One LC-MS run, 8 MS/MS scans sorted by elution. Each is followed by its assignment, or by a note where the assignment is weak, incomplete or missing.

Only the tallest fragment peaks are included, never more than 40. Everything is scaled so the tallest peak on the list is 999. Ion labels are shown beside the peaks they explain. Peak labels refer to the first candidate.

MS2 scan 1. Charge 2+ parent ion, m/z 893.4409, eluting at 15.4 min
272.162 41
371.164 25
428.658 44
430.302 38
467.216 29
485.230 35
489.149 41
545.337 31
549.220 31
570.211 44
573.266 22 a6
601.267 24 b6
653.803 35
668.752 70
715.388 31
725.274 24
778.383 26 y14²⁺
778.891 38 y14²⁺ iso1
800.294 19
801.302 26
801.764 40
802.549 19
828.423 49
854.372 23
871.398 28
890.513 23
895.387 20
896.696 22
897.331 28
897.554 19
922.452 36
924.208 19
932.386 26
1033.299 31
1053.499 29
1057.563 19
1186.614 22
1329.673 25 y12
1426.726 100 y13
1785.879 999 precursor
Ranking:
1. MVEPGSPSEDKTQKPR, probability 90%
Modified residues: none; Theoretical neutral mass: 1784.8727 Da; Precursor mass error: -3.1 ppm; Explained intensity: 55%

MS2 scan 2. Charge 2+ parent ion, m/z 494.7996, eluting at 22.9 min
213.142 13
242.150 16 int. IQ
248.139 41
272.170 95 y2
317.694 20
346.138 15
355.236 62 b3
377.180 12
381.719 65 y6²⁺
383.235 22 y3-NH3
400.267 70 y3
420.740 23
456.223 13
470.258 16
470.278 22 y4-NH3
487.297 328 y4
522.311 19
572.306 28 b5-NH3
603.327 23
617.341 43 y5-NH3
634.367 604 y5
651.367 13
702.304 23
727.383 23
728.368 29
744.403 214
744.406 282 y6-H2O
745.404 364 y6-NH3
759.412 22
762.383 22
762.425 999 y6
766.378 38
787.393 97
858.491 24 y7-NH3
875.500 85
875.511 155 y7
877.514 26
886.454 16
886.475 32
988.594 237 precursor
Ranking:
1. IIQFSKPR, probability 99%
Modified residues: none; Theoretical neutral mass: 987.5866 Da; Precursor mass error: -1.9 ppm; Explained intensity: 80%

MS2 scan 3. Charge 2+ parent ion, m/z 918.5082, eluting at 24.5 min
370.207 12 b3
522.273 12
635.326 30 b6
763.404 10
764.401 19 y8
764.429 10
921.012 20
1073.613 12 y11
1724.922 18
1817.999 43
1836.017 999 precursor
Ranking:
1. LQQAGHKPIVLMGGGTTK, probability 60%

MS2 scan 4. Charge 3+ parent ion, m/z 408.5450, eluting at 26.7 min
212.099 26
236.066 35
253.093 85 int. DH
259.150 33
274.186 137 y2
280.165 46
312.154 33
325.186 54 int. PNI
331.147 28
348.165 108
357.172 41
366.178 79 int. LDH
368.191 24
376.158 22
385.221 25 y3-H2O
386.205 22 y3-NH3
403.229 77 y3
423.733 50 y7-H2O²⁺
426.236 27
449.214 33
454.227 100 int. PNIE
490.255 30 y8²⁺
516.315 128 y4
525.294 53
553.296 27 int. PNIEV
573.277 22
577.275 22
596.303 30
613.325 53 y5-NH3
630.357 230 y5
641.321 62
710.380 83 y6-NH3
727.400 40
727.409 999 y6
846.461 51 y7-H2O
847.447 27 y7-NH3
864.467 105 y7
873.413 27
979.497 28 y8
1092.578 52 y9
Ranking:
1. MLDHPNIEVR, probability 99%
Modified residues: none; Theoretical neutral mass: 1222.6128 Da; Precursor mass error: +0.3 ppm; Explained intensity: 77%

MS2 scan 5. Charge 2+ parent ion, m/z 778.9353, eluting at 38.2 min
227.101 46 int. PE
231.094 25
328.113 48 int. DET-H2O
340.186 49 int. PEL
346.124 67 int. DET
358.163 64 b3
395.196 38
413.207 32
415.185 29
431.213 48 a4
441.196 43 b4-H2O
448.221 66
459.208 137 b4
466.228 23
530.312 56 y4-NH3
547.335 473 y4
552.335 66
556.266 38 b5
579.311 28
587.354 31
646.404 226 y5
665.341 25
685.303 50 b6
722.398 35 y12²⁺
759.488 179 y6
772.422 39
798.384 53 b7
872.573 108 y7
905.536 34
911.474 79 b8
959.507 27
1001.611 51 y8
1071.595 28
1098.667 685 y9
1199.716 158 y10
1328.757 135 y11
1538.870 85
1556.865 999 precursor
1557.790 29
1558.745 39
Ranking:
1. LDETPELIVPFKR, probability 99%
Modified residues: none; Theoretical neutral mass: 1555.8610 Da; Precursor mass error: -3.2 ppm; Explained intensity: 86%

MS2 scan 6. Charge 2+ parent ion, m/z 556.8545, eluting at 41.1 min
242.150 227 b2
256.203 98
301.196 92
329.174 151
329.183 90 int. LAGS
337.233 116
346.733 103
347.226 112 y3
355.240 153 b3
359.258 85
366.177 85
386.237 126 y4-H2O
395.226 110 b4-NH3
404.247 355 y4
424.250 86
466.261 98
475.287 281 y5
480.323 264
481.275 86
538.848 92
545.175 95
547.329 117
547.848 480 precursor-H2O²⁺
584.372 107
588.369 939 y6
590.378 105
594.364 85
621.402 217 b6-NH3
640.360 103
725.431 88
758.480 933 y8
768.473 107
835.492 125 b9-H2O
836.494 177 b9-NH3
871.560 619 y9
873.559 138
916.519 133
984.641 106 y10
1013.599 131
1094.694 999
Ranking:
1. QILGILAGSIK, probability 99%
Modified residues: none; Theoretical neutral mass: 1111.6965 Da; Precursor mass error: -1.8 ppm; Explained intensity: 59%

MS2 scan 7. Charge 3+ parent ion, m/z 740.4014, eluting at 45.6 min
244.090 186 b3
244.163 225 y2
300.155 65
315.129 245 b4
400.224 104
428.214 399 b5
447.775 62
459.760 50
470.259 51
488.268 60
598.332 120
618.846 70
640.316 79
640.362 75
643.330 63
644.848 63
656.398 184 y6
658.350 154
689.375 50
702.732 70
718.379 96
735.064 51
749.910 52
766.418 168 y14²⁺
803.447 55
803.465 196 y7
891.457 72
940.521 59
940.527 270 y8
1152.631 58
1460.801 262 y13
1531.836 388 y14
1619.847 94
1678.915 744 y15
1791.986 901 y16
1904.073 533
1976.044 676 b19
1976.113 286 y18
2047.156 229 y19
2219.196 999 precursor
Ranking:
1. DGAALLFAHGLNVHFGLIEPK, probability 99%
Modified residues: none; Theoretical neutral mass: 2218.1899 Da; Precursor mass error: -3.4 ppm; Explained intensity: 74%

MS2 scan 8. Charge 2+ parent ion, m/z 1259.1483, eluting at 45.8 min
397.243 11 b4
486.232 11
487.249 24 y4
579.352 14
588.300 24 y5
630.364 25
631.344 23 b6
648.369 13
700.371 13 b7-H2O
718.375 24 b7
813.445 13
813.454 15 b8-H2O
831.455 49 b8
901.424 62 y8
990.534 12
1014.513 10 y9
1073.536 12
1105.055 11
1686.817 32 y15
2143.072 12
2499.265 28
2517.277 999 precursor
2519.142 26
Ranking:
1. PVLSSFSLPAFIEDIPTDTPENK, probability 90%
Modified residues: none; Theoretical neutral mass: 2516.2686 Da; Precursor mass error: +5.3 ppm; Explained intensity: 88%

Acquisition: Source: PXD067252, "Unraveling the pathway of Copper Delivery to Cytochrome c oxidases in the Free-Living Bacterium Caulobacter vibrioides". The sample material stems from Caulobacter vibrioides NA1000. Sample details: strain: NA1000; material: whole cells. The protease here was trypsin. Acquired on timsTOF Pro.